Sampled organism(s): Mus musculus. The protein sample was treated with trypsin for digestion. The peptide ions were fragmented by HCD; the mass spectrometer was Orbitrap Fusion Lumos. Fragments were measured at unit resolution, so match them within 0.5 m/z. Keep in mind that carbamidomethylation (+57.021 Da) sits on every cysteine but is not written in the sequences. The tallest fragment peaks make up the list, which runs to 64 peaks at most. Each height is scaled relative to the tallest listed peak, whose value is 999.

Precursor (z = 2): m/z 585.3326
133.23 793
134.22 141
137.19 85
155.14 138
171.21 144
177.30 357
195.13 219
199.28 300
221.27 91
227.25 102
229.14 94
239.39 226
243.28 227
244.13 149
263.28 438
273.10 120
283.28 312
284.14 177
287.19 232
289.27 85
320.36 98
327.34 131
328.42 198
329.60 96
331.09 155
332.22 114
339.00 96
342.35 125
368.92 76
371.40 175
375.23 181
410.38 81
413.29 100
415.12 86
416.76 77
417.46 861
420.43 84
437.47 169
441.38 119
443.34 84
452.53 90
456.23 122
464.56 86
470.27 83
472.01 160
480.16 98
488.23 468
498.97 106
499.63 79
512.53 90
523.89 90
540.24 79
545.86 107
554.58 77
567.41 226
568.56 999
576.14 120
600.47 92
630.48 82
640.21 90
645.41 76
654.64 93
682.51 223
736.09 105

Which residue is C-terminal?
Phenylalanine, written F.

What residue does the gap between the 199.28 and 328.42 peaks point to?
Gap of 129.14 observed, consistent with residue mass 129.04 for glutamate (E).

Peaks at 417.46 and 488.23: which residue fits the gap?
The difference is 70.77, which corresponds to alanine (A), residue mass 71.04.

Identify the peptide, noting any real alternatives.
{"VVELAGLAPGPF": "99%"}

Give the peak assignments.
y2 263.28, y3 320.36, y4 417.46, y5 488.23, b2 199.28, b3 328.42, b4 441.38, b5 512.53, b7 682.51, y5-H2O 470.27, a2 171.21

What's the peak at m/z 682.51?
That's b7 at m/z 682.51, in other words the first 7 residues (VVELAGL), charge 1+.